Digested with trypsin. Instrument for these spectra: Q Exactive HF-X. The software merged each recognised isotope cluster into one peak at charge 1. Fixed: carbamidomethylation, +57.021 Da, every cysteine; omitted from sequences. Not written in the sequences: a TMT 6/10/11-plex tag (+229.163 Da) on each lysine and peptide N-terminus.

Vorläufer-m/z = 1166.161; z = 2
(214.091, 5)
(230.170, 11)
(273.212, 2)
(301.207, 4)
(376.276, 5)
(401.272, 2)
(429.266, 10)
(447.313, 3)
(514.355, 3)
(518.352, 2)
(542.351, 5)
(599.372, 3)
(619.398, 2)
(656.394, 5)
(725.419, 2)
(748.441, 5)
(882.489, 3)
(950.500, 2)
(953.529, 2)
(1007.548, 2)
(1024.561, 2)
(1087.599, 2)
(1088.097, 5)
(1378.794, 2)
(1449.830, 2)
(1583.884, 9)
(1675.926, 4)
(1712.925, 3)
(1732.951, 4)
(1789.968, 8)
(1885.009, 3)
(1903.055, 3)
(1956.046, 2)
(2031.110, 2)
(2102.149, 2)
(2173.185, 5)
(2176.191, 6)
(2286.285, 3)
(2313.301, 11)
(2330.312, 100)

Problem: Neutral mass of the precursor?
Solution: 2330.307 Da [(m/z − 1.00728) × 2].

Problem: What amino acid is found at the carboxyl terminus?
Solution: Lysine, i.e. K.

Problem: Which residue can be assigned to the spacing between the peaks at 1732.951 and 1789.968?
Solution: The peaks are 57.017 apart, matching glycine (G) with residue mass 57.021.

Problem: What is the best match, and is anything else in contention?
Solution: AQLGGPEAAKSDETAAK
Conf.: secure, 99%

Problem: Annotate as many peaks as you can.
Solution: 230.170: intact tag | 429.266: b2 | 1583.884: b12 | 1789.968: y14 | 376.276: y1 | 748.441: y5 | 542.351: b3 | 656.394: b5 | 1675.926: y12 | 301.207: b1 | 1732.951: y13 | 882.489: b7 | 1903.055: y15 | 599.372: b4 | 1885.009: b15 | 1712.925: b13 | 447.313: y2 | 514.355: a3 | 619.398: y4 | 518.352: y3 | 725.419: y10^2+ | 953.529: b8 | 1024.561: b9 | 273.212: a1 | 1956.046: b16 | 1449.830: y10 | 2031.110: y16 | 950.500: y7 | 401.272: a2 | 1378.794: y9

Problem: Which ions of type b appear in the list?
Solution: b1, b2, b3, b4, b5, b7, b8, b9, b12, b13, b15 and b16.